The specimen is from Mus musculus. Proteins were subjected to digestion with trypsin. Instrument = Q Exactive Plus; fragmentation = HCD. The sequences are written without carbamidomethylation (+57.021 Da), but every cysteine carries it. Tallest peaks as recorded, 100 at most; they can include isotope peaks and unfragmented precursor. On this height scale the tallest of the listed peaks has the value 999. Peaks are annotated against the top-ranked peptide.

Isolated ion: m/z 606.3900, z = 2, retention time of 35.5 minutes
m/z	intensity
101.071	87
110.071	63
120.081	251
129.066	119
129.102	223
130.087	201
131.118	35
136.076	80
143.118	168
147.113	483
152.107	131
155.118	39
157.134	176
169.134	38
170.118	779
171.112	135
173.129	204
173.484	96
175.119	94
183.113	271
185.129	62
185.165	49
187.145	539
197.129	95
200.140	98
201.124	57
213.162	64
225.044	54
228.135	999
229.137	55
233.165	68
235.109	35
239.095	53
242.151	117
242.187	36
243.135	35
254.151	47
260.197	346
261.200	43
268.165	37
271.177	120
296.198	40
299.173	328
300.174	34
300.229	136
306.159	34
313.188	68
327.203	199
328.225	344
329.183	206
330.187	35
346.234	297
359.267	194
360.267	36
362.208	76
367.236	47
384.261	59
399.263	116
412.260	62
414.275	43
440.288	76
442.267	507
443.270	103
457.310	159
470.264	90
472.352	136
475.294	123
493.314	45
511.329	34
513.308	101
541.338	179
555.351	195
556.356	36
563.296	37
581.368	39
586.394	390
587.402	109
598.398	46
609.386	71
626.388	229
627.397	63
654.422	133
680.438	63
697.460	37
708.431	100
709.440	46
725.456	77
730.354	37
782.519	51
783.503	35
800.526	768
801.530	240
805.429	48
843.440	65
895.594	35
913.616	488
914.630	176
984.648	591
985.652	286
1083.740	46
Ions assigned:
mz,ion
147.113,y_1+ +K
260.197,y_2+ +I
359.267,y_3+ +V
472.352,y_4+ +L
586.394,y_5+ +N
800.526,y_6+ +K[hydroxyisobutyryl]
913.616,y_7+ +L
457.310,y_7++
984.648,y_8+ +A
129.066,b_2+ +GA
228.135,b_3+ +V
299.173,b_4+ +A
412.260,b_5+ +L
626.388,b_6+ +K[hydroxyisobutyryl]
129.102,y_1-H2O+
130.087,y_1-NH3+
242.187,y_2-H2O+
783.503,y_6-NH3+
362.208,b_7-NH3++
101.071,a_2+
200.140,a_3+
271.177,a_4+
384.261,a_5+
598.398,a_6+
143.118,internal-AV-CO
157.134,internal-AL-CO
171.112,internal-AV
185.129,internal-AL
185.165,internal-LV-CO
213.162,internal-LV
242.151,internal-AVA
300.229,internal-LK[hydroxyisobutyryl]-CO
327.203,internal-NLV
328.225,internal-LK[hydroxyisobutyryl]
329.183,internal-K[hydroxyisobutyryl]N
399.263,internal-ALK[hydroxyisobutyryl]
440.288,internal-NLVI
442.267,internal-LK[hydroxyisobutyryl]N
513.308,internal-ALK[hydroxyisobutyryl]N
541.338,internal-K[hydroxyisobutyryl]NLV
555.351,internal-LK[hydroxyisobutyryl]NL
229.137,b_3+ isotope
261.200,y_2+ isotope
300.174,b_4+ isotope
330.187,internal-K[hydroxyisobutyryl]N isotope
360.267,y_3+ isotope
443.270,internal-LK[hydroxyisobutyryl]N isotope
556.356,internal-LK[hydroxyisobutyryl]NL isotope
587.402,y_5+ isotope
627.397,b_6+ isotope
801.530,y_6+ isotope
985.652,y_8+ isotope
Plausible peptides:
* GAVALK[hydroxyisobutyryl]NLVIK 90%
Elemental formula: C56H102N14O15; Calculated monoisotopic mass: 1210.7649 Da; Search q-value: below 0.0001; Source protein: Intermembrane lipid transfer protein VPS13A (Vps13a, Q5H8C4); Position in protein: 34-44; Protein's organism: Mus musculus; Residues whose order the peaks leave open: G1-A2